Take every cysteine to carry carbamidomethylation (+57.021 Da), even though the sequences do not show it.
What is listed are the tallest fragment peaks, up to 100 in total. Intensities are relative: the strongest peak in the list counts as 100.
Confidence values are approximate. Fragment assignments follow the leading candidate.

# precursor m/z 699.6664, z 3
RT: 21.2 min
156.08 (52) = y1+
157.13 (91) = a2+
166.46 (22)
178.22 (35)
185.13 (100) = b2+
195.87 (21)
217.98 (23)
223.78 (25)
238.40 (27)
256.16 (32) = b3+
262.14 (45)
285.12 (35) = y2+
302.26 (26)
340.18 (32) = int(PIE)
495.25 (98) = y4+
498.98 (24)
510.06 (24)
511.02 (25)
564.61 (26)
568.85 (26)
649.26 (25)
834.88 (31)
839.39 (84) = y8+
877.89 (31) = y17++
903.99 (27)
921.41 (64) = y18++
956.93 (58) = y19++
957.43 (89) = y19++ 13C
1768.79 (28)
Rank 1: ALASSGERDGQSVGDATPIEH (probable)
Mods: none
Elemental formula: C85H137N27O35
Calculated mass: 2095.9770 Da
Bond coverage: 7 of 20
Species: Mycolicibacterium smegmatis

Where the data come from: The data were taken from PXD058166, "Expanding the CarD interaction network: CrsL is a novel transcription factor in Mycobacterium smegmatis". The biological source of the sample is Mycolicibacterium smegmatis. Recorded for this sample: material: cells; genotype: wild type (untagged); time: stationary phase (24 h); medium: Middlebrook 7H9 with 0.2% glycerol and 0.05% Tween 80; extract: anti-FLAG immunoprecipitation eluate. Protease used: trypsin. Peptides were fragmented with HCD and the spectra were recorded on Orbitrap Fusion Lumos.